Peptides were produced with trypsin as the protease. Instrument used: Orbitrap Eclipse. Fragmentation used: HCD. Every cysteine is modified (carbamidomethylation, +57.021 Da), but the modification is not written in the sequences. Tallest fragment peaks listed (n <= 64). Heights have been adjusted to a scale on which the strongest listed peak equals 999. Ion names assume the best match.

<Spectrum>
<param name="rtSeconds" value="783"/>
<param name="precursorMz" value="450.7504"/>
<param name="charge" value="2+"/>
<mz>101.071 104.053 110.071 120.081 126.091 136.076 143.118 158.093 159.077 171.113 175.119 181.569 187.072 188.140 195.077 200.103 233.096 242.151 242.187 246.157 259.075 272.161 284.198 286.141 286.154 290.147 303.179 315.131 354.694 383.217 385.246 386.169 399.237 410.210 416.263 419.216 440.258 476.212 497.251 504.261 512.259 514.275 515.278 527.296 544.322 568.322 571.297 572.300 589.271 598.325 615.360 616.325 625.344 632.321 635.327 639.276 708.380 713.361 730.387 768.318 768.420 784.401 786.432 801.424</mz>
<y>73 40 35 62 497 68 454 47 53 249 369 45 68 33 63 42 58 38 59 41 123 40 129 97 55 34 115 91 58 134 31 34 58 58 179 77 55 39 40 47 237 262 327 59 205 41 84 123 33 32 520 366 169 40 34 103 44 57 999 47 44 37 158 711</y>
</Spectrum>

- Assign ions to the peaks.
  175.119 is y1, 303.179 is y2, 416.263 is y3, 544.322 is y4, 615.360 is y5, 730.387 is y6, 801.424 is y7, 171.113 is b2, 286.141 is b3, 598.325 is b6, 158.093 is y1-NH3, 286.154 is y2-NH3, 399.237 is y3-NH3, 527.296 is y4-NH3, 713.361 is y6-NH3, 784.401 is y7-NH3, 143.118 is a2, 159.077 is internal AD-CO, 187.072 is internal AD, 200.103 is internal AQ, 242.151 is internal QI, 315.131 is internal DAQ, 386.169 is internal ADAQ, 101.071 is imm Q

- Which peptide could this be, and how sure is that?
  - VADAQIQR 99%

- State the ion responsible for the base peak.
  m/z 730.387 is due to y6, that is, the last 6 residues (DAQIQR), charge 1+.

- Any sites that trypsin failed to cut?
  Missed cleavages: none.

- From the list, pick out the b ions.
  b2, b3 and b6.

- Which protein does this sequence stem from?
  Nucleoporin NUP2 (NUP2, P32499), residues 5 to 12.